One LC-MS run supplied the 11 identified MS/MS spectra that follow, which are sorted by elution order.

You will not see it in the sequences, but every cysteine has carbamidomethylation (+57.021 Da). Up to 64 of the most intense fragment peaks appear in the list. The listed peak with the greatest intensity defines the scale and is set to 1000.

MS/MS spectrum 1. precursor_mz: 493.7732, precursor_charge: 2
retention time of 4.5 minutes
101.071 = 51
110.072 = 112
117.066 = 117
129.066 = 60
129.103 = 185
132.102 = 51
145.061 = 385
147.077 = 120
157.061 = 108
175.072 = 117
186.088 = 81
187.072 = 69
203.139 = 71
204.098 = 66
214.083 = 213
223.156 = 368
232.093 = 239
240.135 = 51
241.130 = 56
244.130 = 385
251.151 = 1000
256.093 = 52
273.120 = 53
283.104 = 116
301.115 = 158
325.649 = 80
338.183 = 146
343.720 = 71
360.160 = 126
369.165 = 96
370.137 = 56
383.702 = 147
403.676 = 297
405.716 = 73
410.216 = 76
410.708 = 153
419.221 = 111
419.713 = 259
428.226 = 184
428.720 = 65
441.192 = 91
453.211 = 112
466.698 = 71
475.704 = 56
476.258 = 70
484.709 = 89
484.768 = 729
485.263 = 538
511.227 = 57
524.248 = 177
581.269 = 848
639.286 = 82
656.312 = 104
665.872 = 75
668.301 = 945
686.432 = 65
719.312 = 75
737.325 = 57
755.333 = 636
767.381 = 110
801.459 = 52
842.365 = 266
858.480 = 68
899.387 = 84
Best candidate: QGDARQKAL
ID confidence: 99%
Modified residues: none
Residues whose order the peaks leave open: A4-Q6
Marked peaks: 101.071 = a1; 132.102 = y1; 186.088 = b2; 203.139 = y2; 273.120 = a3; 283.104 = b3-H2O; 301.115 = b3; 343.720 = y6^2; 383.702 = b7-H2O^2; 419.221 = b8-H2O^2; 419.713 = b8-NH3^2; 428.226 = b8^2; 484.768 = prec-H2O^2; 485.263 = prec-NH3^2; 511.227 = b5-NH3; 639.286 = b6-NH3; 656.312 = b6; 686.432 = y6; 767.381 = b7-NH3; 801.459 = y7; 858.480 = y8

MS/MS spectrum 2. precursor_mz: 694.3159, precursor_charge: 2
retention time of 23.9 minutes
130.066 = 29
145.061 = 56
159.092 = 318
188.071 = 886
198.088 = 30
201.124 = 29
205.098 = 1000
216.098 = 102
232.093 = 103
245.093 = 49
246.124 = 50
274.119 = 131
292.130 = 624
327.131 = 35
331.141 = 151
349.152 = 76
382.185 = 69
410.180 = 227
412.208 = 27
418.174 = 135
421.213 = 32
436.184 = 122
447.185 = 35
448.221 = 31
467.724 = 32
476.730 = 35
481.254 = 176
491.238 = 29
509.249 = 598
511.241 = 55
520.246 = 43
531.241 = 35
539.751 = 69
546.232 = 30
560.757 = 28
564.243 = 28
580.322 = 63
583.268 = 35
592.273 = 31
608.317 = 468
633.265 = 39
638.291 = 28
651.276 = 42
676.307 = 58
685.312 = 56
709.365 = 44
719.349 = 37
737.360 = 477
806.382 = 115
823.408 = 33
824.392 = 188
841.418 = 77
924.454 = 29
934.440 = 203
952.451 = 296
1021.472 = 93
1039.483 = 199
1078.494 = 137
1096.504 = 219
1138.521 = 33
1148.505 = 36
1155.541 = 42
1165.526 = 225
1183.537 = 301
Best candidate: GNTHVVESQSGSW
ID confidence: 99%
Modified residues: none
Residues whose order the peaks leave open: G1-H4
Marked peaks: 145.061 = internal SG; 159.092 = W immonium; 198.088 = internal NT-H2O; 205.098 = y1; 216.098 = internal NT; 232.093 = internal SGS; 274.119 = y2-H2O; 292.130 = y2; 331.141 = y3-H2O; 349.152 = y3; 382.185 = a4; 410.180 = b4; 418.174 = y4-H2O; 436.184 = y4; 467.724 = b9-H2O^2; 476.730 = b9^2; 481.254 = a5; 491.238 = b5-H2O; 509.249 = b5; 511.241 = b10-H2O^2; 520.246 = b10^2; 539.751 = b11-H2O^2; 546.232 = y5-H2O; 564.243 = y5; 580.322 = a6; 583.268 = b12-H2O^2; 592.273 = b12^2; 608.317 = b6; 633.265 = y6-H2O; 651.276 = y6; 685.312 = prec-H2O^2; 709.365 = a7; 719.349 = b7-H2O; 737.360 = b7; 806.382 = b8-H2O; 824.392 = b8; 924.454 = a9; 934.440 = b9-H2O; 952.451 = b9; 1021.472 = b10-H2O; 1039.483 = b10; 1078.494 = b11-H2O; 1096.504 = b11; 1155.541 = a12; 1165.526 = b12-H2O; 1183.537 = b12

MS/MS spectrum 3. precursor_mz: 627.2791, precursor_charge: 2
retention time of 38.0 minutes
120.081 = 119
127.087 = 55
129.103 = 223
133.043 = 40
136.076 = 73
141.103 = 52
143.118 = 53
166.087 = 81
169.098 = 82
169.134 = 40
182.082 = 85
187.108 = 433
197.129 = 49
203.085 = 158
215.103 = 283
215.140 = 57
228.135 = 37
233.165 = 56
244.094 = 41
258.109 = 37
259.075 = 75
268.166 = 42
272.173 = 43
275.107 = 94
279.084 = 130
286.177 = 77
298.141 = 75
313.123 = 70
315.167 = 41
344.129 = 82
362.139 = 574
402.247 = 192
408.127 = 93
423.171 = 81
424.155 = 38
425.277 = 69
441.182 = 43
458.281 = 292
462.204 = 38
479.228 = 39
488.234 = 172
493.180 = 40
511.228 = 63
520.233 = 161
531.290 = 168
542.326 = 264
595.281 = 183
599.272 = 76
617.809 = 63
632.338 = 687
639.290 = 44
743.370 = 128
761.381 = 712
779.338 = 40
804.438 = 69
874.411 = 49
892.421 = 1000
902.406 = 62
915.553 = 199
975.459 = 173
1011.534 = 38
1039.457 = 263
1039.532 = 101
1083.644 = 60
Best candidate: DVM[+15.9949]METENRL
ID confidence: 99%
Modified residues: oxidation on M3
Residues whose order the peaks leave open: D1-V2, N8-L10
Marked peaks: 187.108 = a2; 215.103 = b2; 244.094 = internal EN; 279.084 = internal M[+15.9949]M; 298.141 = b3-CH4SO; 344.129 = b3-H2O; 362.139 = b3; 402.247 = y3; 408.127 = internal M[+15.9949]ME; 488.234 = y8-CH4SO^2; 493.180 = b4; 511.228 = y8-H2O^2; 520.233 = y8^2; 531.290 = y4; 595.281 = prec-CH4SO^2; 632.338 = y5; 743.370 = y6-H2O; 761.381 = y6; 874.411 = y7-H2O; 892.421 = y7; 975.459 = y8-CH4SO; 1039.457 = y8

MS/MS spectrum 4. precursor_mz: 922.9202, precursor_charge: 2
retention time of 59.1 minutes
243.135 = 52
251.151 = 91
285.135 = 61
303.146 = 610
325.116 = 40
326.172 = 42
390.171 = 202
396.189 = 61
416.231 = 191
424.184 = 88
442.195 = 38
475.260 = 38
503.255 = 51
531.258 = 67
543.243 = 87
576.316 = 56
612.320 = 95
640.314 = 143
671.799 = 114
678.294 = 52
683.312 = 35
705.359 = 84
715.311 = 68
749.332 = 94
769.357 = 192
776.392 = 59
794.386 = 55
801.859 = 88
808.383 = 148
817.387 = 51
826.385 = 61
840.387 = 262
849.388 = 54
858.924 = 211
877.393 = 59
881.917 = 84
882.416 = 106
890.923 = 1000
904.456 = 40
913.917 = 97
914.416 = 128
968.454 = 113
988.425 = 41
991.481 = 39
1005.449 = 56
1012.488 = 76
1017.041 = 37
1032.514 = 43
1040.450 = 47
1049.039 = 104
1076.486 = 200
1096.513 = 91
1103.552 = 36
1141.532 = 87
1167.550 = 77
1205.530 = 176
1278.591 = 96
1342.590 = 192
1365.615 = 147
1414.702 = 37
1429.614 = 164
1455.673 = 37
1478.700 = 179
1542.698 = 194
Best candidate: LEM[+15.9949]IHEAQQAM[+15.9949]DIHF
ID confidence: 99%
Modified residues: oxidation on M3 and oxidation on M11
Residues whose order the peaks leave open: L1-E2, H14-F15
Marked peaks: 243.135 = b2; 251.151 = internal IH; 285.135 = y2-H2O; 303.146 = y2; 326.172 = b3-CH4SO; 390.171 = b3; 416.231 = y3; 475.260 = a4; 503.255 = b4; 531.258 = y4; 576.316 = b5-CH4SO; 612.320 = a5; 640.314 = b5; 671.799 = y11^2; 678.294 = y5; 705.359 = b6-CH4SO; 715.311 = b12^2; 749.332 = y6; 769.357 = b6; 776.392 = b7-CH4SO; 801.859 = y13^2; 840.387 = b7; 877.393 = y7; 890.923 = prec-CH4SO^2; 904.456 = b8-CH4SO; 913.917 = prec-H2O^2; 914.416 = prec-NH3^2; 968.454 = b8; 988.425 = y8-NH3; 1005.449 = y8; 1012.488 = y9-CH4SO; 1032.514 = b9-CH4SO; 1076.486 = y9; 1096.513 = b9; 1103.552 = b10-CH4SO; 1141.532 = y10-CH4SO; 1167.550 = b10; 1205.530 = y10; 1278.591 = y11-CH4SO; 1342.590 = y11; 1365.615 = b12-CH4SO; 1429.614 = b12; 1455.673 = y12; 1478.700 = b13-CH4SO; 1542.698 = b13

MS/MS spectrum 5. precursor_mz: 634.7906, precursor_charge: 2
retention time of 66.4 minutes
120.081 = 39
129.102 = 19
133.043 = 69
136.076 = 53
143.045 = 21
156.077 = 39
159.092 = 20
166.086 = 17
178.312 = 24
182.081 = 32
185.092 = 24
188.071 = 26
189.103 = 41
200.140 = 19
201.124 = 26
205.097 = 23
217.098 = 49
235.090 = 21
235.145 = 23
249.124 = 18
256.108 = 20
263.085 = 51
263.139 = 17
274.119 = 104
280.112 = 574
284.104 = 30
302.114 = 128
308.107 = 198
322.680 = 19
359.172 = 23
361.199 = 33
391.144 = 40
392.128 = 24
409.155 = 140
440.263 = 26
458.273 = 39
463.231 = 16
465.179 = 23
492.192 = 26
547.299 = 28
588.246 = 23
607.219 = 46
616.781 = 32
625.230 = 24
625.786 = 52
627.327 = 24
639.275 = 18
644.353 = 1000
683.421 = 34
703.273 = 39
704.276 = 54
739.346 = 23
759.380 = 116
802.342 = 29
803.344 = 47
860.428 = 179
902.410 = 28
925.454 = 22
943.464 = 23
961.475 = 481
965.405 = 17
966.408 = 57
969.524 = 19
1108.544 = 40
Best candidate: CFTTDPSVRW
ID confidence: 99%
Modified residues: only the fixed ones
Residues whose order the peaks leave open: S7-V8
Marked peaks: 120.081 = F immonium; 133.043 = a1; 159.092 = W immonium; 185.092 = internal PS; 205.097 = y1; 249.124 = internal FT; 280.112 = a2; 308.107 = b2; 322.680 = y5^2; 361.199 = y2; 391.144 = b3-H2O; 409.155 = b3; 440.263 = internal PSVR; 492.192 = b4-H2O; 547.299 = y4; 607.219 = b5-H2O; 625.230 = b5; 625.786 = prec-H2O^2; 627.327 = y5-NH3; 644.353 = y5; 704.276 = b6-H2O; 759.380 = y6; 860.428 = y7; 943.464 = y8-H2O; 961.475 = y8; 1108.544 = y9

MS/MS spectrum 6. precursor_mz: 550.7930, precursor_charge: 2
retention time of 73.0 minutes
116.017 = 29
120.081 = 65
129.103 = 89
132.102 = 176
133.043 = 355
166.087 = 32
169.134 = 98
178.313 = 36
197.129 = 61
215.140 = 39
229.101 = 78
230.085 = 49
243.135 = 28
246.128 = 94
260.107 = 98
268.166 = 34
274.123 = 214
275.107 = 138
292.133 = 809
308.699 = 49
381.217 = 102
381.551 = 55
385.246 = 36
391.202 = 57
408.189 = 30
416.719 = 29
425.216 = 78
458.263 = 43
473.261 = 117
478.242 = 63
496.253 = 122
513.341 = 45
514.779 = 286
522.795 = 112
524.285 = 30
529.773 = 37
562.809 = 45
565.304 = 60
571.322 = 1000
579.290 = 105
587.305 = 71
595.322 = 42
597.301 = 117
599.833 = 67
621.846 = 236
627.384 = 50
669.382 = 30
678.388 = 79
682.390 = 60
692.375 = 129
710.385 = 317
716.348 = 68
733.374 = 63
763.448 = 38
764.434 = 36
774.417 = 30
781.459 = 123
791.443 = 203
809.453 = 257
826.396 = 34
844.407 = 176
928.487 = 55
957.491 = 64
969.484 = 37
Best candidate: [-17.0265]-QANKATLVCL
ID confidence: 99%
Modified residues: cyclisation to pyroglutamate on the N-terminus
Residues whose order the peaks leave open: Q1-K4
Marked peaks: 132.102 = y1; 133.043 = C(cam) immonium; 274.123 = y2-H2O; 292.133 = y2; 385.246 = internal ATLV; 391.202 = y3; 408.189 = b4-NH3; 425.216 = b4; 478.242 = b5-H2O; 496.253 = b5; 579.290 = b6-H2O; 597.301 = b6; 682.390 = a7; 692.375 = b7-H2O; 710.385 = b7; 781.459 = a8; 791.443 = b8-H2O; 809.453 = b8; 969.484 = b9
Probably co-isolated: KSELEEQLTPVAEETRARL/4 at m/z 550.55, with 458.263 = b4; 587.305 = b5; 716.348 = b6; 844.407 = b7; 957.491 = b8

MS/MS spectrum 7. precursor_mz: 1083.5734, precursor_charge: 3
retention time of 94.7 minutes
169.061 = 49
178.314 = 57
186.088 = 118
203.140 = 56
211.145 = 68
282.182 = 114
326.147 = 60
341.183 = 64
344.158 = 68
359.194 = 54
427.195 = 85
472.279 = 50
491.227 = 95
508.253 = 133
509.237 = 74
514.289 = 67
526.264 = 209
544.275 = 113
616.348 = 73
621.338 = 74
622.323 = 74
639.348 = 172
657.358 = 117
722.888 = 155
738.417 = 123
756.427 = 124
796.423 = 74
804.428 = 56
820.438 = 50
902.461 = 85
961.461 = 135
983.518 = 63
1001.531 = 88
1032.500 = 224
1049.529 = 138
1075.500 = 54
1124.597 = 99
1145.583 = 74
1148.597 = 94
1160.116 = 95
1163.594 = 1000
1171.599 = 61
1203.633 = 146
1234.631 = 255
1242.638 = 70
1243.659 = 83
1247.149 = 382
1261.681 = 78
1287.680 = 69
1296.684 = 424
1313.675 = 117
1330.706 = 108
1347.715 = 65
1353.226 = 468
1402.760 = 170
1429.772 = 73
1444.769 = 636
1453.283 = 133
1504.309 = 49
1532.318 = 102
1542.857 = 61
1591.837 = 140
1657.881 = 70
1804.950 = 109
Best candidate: GQGTLVTVSSASTKGPSVFPLAPSSKSTSGGTAAL
ID confidence: 90%
Modified residues: none
Residues whose order the peaks leave open: G1-Q2, G3-T4, L5-T7, S12-V18, P23-A33, A34-L35
Marked peaks: 169.061 = b2-NH3; 186.088 = b2; 203.140 = y2; 211.145 = internal PL; 282.182 = internal PLA; 326.147 = b4-H2O; 341.183 = internal GPSV; 344.158 = b4; 639.348 = b7-H2O; 657.358 = b7; 722.888 = y16^2; 738.417 = b8-H2O; 756.427 = b8; 796.423 = y17^2; 820.438 = b18-H2O^2; 983.518 = b11-H2O; 1001.531 = b11; 1124.597 = y24^2; 1145.583 = y13-H2O; 1160.116 = y25^2; 1163.594 = y13; 1171.599 = b13-H2O; 1203.633 = y26^2; 1234.631 = y14; 1247.149 = y27^2; 1287.680 = y28-H2O^2; 1296.684 = y28^2; 1347.715 = y15; 1444.769 = y16; 1453.283 = y31^2; 1532.318 = y33^2; 1591.837 = y17; 1657.881 = b18; 1804.950 = b19

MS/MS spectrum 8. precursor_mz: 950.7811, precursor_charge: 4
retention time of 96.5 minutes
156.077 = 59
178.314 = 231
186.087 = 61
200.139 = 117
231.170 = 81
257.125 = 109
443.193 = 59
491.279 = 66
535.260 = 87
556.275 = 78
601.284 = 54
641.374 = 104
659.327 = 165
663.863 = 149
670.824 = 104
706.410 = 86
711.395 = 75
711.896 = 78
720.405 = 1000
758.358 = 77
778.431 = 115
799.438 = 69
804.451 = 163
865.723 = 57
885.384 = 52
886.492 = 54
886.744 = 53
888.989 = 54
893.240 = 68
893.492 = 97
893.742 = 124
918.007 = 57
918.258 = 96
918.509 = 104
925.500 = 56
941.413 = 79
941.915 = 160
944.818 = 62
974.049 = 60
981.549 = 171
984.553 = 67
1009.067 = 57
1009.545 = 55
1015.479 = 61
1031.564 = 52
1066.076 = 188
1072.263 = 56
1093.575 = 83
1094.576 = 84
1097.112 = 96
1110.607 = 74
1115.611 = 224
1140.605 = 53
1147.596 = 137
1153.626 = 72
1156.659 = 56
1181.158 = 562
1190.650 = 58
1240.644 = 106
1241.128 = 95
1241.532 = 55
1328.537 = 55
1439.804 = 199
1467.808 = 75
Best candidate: AKANAGKPKDPTFIPAPIQAKTSPVDEKALQDQLVL
ID confidence: 90%
Modified residues: none
Residues whose order the peaks leave open: A1-K2, A3-K7, P8-D10, P11-F13, P15-A16, P17-A20, K21-S23, P24-D26, E27-L34, V35-L36
Marked peaks: 186.087 = internal AN; 200.139 = b2; 231.170 = y2; 257.125 = internal ANA; 491.279 = b10^2; 641.374 = b7; 663.863 = b13^2; 711.395 = b14-H2O^2; 711.896 = b14-NH3^2; 720.405 = b14^2; 778.431 = b23^3; 804.451 = b16^2; 981.549 = b10; 1009.067 = b20^2; 1097.112 = y20^2; 1156.659 = y10; 1181.158 = y22^2; 1190.650 = b34^3; 1439.804 = b14; 1467.808 = y13

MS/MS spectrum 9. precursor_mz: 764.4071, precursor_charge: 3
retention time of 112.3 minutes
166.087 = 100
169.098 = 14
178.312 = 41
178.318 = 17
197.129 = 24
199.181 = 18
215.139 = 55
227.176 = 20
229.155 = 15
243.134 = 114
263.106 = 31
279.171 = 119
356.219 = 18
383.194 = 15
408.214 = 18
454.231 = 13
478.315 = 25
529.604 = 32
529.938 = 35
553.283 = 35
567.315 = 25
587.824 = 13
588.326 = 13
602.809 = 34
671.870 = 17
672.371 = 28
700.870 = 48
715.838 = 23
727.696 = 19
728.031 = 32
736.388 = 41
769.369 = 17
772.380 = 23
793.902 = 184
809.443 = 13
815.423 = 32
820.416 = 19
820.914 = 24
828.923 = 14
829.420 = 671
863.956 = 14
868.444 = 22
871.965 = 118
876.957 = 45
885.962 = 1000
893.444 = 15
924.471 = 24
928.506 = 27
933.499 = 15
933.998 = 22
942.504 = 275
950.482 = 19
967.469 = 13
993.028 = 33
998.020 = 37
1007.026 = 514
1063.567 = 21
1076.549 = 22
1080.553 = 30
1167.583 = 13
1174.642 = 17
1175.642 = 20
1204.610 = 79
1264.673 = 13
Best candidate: KVHISDASTHQPVADALIEIF
ID confidence: 99%
Modified residues: none
Residues whose order the peaks leave open: K1-I4, S5-H10, P12-V13
Marked peaks: 166.087 = y1; 197.129 = internal PV; 199.181 = internal LI-CO; 215.139 = internal IE-CO; 227.176 = internal LI; 243.134 = internal IE; 279.171 = y2; 356.219 = internal LIE; 383.194 = internal PVAD; 408.214 = y3; 454.231 = internal PVADA; 478.315 = b4; 567.315 = internal PVADAL; 602.809 = b11^2; 700.870 = b13^2; 736.388 = b14^2; 793.902 = b15^2; 820.914 = b16-NH3^2; 829.420 = b16^2; 876.957 = b17-H2O^2; 885.962 = b17^2; 933.499 = b18-H2O^2; 933.998 = b18-NH3^2; 942.504 = b18^2; 998.020 = b19-H2O^2; 1007.026 = b19^2; 1063.567 = b20^2; 1076.549 = b10; 1204.610 = b11

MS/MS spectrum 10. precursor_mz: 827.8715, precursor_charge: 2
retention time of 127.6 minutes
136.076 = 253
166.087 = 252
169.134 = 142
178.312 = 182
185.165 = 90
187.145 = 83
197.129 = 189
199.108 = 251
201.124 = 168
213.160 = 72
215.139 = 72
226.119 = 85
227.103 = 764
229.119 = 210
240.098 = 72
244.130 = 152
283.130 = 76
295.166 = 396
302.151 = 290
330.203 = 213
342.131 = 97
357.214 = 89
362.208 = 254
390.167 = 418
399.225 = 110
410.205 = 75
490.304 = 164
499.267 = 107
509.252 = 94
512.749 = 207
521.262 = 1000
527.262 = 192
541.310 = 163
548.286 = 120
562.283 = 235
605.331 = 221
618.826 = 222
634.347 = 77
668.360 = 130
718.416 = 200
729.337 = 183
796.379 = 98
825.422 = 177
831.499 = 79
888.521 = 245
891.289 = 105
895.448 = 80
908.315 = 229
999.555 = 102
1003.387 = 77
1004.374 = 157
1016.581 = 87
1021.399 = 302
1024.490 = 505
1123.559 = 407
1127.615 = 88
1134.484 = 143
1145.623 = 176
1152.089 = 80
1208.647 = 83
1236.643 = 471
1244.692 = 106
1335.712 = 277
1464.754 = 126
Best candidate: IM[+15.9949]DNCEELIPEYL
ID confidence: 90%
Modified residues: oxidation on M2
Residues whose order the peaks leave open: I1-E7, P10-E11, Y12-L13
Marked peaks: 136.076 = Y immonium; 197.129 = b2-CH4SO; 295.166 = y2; 390.167 = internal PEY; 521.262 = y4; 634.347 = y5; 891.289 = b7-NH3; 908.315 = b7; 1003.387 = b8-H2O; 1004.374 = b8-NH3; 1021.399 = b8; 1134.484 = b9

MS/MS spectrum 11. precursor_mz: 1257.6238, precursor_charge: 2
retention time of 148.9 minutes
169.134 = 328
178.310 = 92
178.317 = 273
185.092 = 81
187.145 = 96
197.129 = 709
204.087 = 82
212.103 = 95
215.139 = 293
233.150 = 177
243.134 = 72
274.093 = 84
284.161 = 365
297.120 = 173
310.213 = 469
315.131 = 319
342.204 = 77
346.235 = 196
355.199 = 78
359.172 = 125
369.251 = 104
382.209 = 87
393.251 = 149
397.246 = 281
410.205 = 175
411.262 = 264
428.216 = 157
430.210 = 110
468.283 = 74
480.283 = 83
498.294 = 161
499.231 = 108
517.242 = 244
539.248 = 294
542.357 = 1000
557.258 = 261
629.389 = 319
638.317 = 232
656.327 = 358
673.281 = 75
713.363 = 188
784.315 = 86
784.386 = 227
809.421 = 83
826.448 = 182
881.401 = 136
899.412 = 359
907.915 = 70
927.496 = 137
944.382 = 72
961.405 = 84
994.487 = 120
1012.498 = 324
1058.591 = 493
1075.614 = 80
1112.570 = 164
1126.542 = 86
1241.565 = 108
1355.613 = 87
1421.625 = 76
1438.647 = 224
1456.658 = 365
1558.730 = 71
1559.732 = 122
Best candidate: EGQIEVQDINDNTPNFASPVITL
ID confidence: 99%
Modified residues: none
Residues whose order the peaks leave open: E1-Q3, P14-A17, P19-V20, T22-L23
Marked peaks: 169.134 = internal PV-CO; 185.092 = internal SP; 197.129 = internal PV; 212.103 = internal PN; 215.139 = y2-H2O; 233.150 = y2; 243.134 = internal IE; 284.161 = internal SPV; 297.120 = b3-H2O; 310.213 = internal PVI; 315.131 = b3; 342.204 = internal IEV; 346.235 = y3; 355.199 = internal ASPV; 359.172 = internal PNF; 397.246 = internal SPVI; 410.205 = b4-H2O; 411.262 = internal PVIT; 428.216 = b4; 430.210 = internal PNFA; 517.242 = internal PNFAS; 539.248 = b5-H2O; 542.357 = y5; 557.258 = b5; 629.389 = y6; 638.317 = b6-H2O; 656.327 = b6; 784.386 = b7; 881.401 = b8-H2O; 899.412 = b8; 994.487 = b9-H2O; 1012.498 = b9; 1058.591 = y10; 1126.542 = b10; 1241.565 = b11; 1355.613 = b12; 1438.647 = b13-H2O; 1456.658 = b13

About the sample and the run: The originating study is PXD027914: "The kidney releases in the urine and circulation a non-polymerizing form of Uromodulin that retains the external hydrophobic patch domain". Sample: Homo sapiens. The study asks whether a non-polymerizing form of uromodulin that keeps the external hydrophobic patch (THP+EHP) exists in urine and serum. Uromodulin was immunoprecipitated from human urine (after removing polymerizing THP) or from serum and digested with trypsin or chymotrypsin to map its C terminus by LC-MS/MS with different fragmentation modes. Recorded for this sample: method: Orbitrap Fusion Lumos, chymotrypsin digest, EThcD. enzyme=chymotrypsin. Fragmentation type: HCD.